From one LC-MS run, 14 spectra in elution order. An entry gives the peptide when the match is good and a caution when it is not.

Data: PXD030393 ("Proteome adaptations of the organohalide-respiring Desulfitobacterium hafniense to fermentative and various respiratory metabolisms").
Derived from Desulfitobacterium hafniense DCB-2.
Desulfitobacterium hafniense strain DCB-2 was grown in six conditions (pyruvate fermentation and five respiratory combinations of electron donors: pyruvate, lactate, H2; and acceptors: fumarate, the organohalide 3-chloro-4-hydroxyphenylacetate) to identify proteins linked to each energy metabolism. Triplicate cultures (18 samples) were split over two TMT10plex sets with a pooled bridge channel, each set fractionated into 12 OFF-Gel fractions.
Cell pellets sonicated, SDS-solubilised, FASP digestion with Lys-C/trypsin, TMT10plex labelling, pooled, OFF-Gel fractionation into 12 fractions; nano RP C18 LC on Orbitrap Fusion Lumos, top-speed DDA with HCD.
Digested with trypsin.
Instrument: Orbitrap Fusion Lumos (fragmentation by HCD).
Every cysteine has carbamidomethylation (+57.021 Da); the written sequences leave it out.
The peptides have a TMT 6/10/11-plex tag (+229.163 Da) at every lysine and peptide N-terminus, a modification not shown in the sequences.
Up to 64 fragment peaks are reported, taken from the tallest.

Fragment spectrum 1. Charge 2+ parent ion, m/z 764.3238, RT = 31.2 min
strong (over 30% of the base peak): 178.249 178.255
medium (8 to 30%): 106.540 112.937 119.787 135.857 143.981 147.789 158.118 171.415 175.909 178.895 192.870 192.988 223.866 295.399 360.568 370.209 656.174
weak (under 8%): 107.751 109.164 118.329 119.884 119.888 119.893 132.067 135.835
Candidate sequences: none found

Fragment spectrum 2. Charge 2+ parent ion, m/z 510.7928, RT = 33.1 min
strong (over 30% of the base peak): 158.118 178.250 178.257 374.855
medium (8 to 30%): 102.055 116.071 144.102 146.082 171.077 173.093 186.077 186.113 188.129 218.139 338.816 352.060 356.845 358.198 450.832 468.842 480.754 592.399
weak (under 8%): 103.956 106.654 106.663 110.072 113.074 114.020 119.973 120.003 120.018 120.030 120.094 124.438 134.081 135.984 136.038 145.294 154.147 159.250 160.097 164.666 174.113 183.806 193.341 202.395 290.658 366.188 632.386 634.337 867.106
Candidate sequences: unknown

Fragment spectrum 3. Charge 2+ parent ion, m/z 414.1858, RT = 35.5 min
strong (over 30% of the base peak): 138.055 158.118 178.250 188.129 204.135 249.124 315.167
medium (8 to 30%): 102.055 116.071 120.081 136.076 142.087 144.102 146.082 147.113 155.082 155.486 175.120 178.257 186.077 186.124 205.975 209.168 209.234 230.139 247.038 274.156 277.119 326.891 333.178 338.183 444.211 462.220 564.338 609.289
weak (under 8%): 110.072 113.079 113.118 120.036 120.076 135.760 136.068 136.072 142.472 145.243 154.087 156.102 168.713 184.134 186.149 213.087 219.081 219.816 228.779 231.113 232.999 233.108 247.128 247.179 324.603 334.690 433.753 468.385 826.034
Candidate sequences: no confident match

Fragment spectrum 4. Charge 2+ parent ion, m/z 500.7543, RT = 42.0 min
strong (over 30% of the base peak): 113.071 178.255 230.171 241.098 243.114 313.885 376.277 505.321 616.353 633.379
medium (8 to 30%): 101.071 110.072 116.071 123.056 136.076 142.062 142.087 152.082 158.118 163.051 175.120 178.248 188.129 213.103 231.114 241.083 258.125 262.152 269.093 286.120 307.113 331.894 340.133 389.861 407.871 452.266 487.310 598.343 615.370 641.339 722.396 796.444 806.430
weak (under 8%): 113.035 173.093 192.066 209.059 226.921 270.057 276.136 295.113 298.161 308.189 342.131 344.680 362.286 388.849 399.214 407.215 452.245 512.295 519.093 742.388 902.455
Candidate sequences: no reliable match

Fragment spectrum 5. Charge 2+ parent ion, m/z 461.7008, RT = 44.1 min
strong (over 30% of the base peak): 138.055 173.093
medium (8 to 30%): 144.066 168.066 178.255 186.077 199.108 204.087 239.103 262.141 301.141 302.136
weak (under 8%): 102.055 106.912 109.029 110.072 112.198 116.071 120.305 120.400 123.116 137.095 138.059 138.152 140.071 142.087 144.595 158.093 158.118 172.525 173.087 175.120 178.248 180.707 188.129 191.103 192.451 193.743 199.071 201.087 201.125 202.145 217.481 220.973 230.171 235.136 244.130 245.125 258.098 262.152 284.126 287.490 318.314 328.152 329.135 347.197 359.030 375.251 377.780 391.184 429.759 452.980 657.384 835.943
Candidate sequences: no reliable match

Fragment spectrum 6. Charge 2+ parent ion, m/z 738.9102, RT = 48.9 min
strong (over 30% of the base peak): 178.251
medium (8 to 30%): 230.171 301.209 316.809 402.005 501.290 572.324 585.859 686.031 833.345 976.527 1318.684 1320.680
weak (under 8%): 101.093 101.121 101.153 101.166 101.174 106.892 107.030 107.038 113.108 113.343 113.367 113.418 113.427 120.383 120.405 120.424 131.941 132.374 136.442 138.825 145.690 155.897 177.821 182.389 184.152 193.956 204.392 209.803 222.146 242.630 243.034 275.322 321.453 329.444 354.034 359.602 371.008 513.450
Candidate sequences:
1. AAEAGQESGAK [55%]
Fragment annotation: {"230.171": "cleaved tag", "301.209": "b1", "501.290": "b3", "572.324": "b4", "976.527": "y8"}

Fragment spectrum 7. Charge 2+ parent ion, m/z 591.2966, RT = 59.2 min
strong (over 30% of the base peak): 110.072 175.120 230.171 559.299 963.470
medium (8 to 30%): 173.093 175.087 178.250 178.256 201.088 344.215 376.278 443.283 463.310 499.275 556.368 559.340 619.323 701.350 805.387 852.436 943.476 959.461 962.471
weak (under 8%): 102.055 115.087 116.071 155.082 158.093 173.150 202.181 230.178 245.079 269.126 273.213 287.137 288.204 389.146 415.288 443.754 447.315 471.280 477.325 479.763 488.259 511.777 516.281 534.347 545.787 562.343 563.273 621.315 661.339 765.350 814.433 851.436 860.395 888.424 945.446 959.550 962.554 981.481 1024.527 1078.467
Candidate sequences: unassigned

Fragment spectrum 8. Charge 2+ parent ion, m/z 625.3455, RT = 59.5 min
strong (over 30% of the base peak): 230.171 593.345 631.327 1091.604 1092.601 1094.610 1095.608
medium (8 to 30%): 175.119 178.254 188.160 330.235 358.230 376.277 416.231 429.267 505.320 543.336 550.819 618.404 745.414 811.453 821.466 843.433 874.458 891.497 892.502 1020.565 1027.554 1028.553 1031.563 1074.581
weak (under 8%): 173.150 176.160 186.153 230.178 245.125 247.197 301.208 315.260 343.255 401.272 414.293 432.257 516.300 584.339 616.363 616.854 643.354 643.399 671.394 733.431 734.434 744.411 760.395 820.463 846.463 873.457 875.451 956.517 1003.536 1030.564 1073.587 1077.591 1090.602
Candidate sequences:
1. LAEQM[Oxidation]GISR [85%]
Monoisotopic mass: 1248.6699 Da | Matched intensity: 30% | Taxon: Desulfitobacterium hafniense
Fragment annotation: {"175.119": "y1", "230.171": "cleaved tag", "245.125": "y2-NH3", "315.260": "a1", "343.255": "b1", "414.293": "b2", "432.257": "y4", "543.336": "b3", "593.345": "prec-CH4SO++", "643.354": "y6-CH4SO", "643.399": "a4", "671.394": "b4", "811.453": "b6-CH4SO", "843.433": "y8-CH4SO", "875.451": "b6"}

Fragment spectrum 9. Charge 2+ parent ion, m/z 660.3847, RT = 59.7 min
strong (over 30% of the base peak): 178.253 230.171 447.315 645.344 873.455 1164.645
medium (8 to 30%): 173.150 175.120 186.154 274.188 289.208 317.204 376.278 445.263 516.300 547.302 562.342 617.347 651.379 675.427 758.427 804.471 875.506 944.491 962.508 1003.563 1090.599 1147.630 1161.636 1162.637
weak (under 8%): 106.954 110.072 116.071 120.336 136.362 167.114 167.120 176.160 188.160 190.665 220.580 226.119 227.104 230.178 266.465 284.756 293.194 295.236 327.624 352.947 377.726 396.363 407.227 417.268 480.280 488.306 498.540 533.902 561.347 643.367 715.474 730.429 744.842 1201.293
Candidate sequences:
1. SQAEAEVK [75%]
Fragment annotation: {"230.171": "cleaved tag", "289.208": "a1", "317.204": "b1", "376.278": "y1", "417.268": "a2", "445.263": "b2", "488.306": "a3", "516.300": "b3", "617.347": "a4", "645.344": "b4", "651.379": "prec-H2O++", "675.427": "y4", "804.471": "y5", "875.506": "y6", "944.491": "b7", "1003.563": "y7"}

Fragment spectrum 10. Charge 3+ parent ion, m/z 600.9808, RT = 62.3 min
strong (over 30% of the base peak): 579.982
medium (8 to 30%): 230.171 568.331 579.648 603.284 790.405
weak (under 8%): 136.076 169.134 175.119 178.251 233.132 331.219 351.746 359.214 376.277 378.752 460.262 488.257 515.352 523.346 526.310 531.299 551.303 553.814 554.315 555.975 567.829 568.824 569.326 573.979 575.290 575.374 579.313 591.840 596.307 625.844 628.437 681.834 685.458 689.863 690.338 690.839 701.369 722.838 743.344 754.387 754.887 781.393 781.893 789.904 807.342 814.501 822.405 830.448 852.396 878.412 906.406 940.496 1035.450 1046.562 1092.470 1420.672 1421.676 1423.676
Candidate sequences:
1. EEDM[Oxidation]GYEGLRK [90%]
Monoisotopic mass: 1799.9129 Da | Matched intensity: 34% | Taxon: Desulfitobacterium hafniense
Fragment annotation: {"136.076": "imm Y", "230.171": "cleaved tag", "331.219": "a1", "351.746": "y4++", "359.214": "b1", "376.277": "y1", "460.262": "a2", "488.257": "b2", "515.352": "y2-NH3", "526.310": "y7++", "575.290": "a3", "579.648": "prec-CH4SO+++", "603.284": "b3", "628.437": "y3-NH3", "685.458": "y4-NH3", "743.344": "b5-CH4SO", "807.342": "b5", "814.501": "y5-NH3", "906.406": "b6-CH4SO", "1035.450": "b7-CH4SO", "1092.470": "b8-CH4SO"}

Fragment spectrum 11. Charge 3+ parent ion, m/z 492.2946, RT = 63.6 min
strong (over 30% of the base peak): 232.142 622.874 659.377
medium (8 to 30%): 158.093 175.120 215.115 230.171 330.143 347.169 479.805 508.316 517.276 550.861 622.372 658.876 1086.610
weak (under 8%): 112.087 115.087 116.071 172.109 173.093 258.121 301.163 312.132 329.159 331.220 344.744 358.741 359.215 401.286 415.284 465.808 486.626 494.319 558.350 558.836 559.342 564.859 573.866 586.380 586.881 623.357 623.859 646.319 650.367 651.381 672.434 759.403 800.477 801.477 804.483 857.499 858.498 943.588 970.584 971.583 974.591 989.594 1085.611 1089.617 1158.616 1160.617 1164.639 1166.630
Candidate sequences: no reliable match

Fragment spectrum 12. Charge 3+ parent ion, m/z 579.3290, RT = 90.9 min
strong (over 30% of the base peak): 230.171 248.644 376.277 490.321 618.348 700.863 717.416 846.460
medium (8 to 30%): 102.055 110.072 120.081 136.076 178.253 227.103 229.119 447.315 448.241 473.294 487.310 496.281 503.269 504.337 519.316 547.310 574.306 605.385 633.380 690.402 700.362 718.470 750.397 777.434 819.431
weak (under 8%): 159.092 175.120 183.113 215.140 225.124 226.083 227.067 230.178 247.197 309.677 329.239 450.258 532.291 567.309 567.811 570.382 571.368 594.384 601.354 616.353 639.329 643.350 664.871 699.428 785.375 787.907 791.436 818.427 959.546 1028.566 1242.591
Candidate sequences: unidentified

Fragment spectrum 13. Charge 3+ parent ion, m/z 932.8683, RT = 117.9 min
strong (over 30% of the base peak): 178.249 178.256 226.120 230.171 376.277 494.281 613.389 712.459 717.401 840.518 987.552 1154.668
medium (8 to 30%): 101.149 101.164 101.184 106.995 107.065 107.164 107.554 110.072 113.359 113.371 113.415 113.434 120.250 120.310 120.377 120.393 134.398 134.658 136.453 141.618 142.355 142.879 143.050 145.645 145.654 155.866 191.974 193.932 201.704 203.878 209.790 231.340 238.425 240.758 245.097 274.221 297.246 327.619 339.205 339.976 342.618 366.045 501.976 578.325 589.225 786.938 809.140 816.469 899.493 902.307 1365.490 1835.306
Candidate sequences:
1. ALGAAVQM[Oxidation]PAVGAFIPQLVPEDK [90%]
Monoisotopic mass: 2795.5661 Da | Matched intensity: 32% | Taxon: Desulfitobacterium hafniense
Fragment annotation: {"230.171": "cleaved tag", "339.205": "internal IPQ", "376.277": "y1", "613.389": "b5", "712.459": "b6", "717.401": "y4", "816.469": "y5", "840.518": "b7", "987.552": "b8", "1154.668": "y8"}

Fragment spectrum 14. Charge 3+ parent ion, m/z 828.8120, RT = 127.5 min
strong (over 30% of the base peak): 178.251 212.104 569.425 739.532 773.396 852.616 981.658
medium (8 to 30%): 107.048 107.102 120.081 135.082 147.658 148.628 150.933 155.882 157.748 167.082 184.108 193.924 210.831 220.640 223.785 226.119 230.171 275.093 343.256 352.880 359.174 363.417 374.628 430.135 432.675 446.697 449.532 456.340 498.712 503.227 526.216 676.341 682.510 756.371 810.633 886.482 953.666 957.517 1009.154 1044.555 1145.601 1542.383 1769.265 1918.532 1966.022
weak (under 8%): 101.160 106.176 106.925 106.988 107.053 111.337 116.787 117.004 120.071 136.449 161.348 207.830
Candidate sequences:
1. LLLLGLEPNFTSALPPQFER [99%]
Monoisotopic mass: 2483.3991 Da | Matched intensity: 57% | Taxon: Desulfitobacterium hafniense
Fragment annotation: {"120.081": "imm F", "184.108": "internal PN-CO", "212.104": "internal PN", "226.119": "y3++", "230.171": "cleaved tag", "343.256": "b1", "359.174": "internal PNF", "456.340": "b2", "569.425": "b3", "676.341": "y5", "682.510": "b4", "739.532": "b5", "756.371": "y6-NH3", "773.396": "y6", "852.616": "b6", "886.482": "y7", "953.666": "a7", "957.517": "y8", "981.658": "b7", "1044.555": "y9", "1145.601": "y10"}